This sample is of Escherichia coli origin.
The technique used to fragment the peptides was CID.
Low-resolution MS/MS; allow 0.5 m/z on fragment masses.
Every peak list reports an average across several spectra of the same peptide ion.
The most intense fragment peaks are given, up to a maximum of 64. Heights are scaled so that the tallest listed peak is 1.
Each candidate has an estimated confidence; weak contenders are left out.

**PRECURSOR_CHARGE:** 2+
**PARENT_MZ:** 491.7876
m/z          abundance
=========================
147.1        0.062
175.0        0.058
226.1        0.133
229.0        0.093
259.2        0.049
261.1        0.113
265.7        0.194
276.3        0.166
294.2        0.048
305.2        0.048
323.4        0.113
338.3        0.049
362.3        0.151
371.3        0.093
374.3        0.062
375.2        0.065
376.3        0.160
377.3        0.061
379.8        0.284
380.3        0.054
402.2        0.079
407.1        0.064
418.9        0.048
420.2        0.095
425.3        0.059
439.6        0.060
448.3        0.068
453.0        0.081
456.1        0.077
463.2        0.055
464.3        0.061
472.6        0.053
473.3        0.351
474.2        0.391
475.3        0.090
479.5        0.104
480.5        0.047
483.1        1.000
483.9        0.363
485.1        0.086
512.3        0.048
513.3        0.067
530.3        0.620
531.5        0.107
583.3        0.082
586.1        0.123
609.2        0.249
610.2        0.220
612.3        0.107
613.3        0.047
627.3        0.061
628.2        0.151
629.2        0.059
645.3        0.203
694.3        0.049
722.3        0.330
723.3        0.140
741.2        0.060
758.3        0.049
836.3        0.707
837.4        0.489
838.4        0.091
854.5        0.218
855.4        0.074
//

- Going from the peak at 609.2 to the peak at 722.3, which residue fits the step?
  gap=113.1; residue=leucine or isoleucine (L/I); residue mass=113.1

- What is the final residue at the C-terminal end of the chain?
  Lysine, symbol K.

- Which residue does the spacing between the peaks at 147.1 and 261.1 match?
  Gap: 114.0 | Match: asparagine (N) | Residue mass: 114.0

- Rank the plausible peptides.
  Q[Gln->pyro-Glu]ILDRLNK
Reliability: 99%
Competing matches: none

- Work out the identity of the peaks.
  147.1 = y1, 261.1 = y2, 374.3 = y3, 530.3 = y4, 265.7 = y4++, 645.3 = y5, 323.4 = y5++, 758.3 = y6, 379.8 = y6++, 609.2 = b5, 722.3 = b6, 836.3 = b7, 512.3 = y4-H2O, 513.3 = y4-NH3, 627.3 = y5-H2O, 694.3 = a6, 483.1 = prec-H2O++, 723.3 = b6 M+1, 837.4 = b7 M+1

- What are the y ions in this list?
  y1, y2, y3, y4, y5 and y6.

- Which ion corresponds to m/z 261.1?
  m/z 261.1 = y2; the last 2 residues (NK), charge 1+.